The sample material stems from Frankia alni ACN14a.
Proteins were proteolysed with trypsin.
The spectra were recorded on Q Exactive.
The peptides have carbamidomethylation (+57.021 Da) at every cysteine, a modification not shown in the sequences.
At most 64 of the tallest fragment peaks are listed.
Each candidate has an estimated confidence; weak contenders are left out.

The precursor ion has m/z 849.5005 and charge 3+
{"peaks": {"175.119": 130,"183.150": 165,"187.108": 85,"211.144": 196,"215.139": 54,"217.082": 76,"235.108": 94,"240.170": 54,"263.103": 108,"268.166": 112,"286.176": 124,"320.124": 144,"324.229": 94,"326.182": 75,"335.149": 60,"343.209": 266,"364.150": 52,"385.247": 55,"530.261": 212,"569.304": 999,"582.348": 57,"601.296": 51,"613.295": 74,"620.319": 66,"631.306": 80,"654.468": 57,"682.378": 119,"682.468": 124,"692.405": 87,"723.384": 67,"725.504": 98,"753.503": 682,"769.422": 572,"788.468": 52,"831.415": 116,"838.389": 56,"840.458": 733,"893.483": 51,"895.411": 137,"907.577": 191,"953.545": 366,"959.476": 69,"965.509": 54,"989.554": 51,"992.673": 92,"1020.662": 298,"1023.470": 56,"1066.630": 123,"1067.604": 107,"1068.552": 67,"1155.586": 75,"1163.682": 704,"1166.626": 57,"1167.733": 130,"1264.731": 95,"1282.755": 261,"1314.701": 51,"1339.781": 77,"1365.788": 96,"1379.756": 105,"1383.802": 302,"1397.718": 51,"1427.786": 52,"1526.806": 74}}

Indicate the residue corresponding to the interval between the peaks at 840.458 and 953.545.
The residue matching the gap of 113.087 is leucine or isoleucine (L/I), residue mass 113.084.

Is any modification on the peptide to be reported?
No, there is none to report.

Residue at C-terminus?
R (arginine).

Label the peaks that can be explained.
y(1)+ = 175.12 | y(3)+ = 343.21 | y(5)+ = 569.30 | y(7)+ = 769.42 | y(8)+ = 840.46 | y(9)+ = 953.55 | y(10)+ = 1066.63 | y(11)+ = 1163.68 | y(11)++ = 582.35 | y(12)+ = 1264.73 | y(13)+ = 1379.76 | y(14)+ = 1526.81 | y(19)++ = 989.55 | b(6)+ = 682.47 | b(7)+ = 753.50 | b(9)+ = 907.58 | b(10)+ = 1020.66 | b(11)+ = 1167.73 | b(12)+ = 1282.76 | b(13)+ = 1383.80 | b(13)++ = 692.41 | y(3)-NH3+ = 326.18 | b(13)-H2O+ = 1365.79 | b(15)-H2O++ = 788.47 | a(6)+ = 654.47 | a(7)+ = 725.50 | internal PL-CO = 183.15 | internal PL = 211.14 | internal TI = 215.14 | internal DT = 217.08 | internal FD-CO = 235.11 | internal FD = 263.10 | internal PGL = 268.17 | internal TIA = 286.18 | internal PLL = 324.23 | internal FDT = 364.15 | internal VTIA = 385.25 | internal PGLFD = 530.26 | internal PGLFDT = 631.31

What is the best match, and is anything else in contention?
IRVVTIAPGLFDTPLLASLPEPAR
Estimated probability: 90%
Lower-ranked matches: none

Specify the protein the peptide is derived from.
Oxidoreductase (FRAAL4779, Q0RGG7), residues 182 to 205.

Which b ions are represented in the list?
b6, b7, b9, b10, b11, b12 and b13.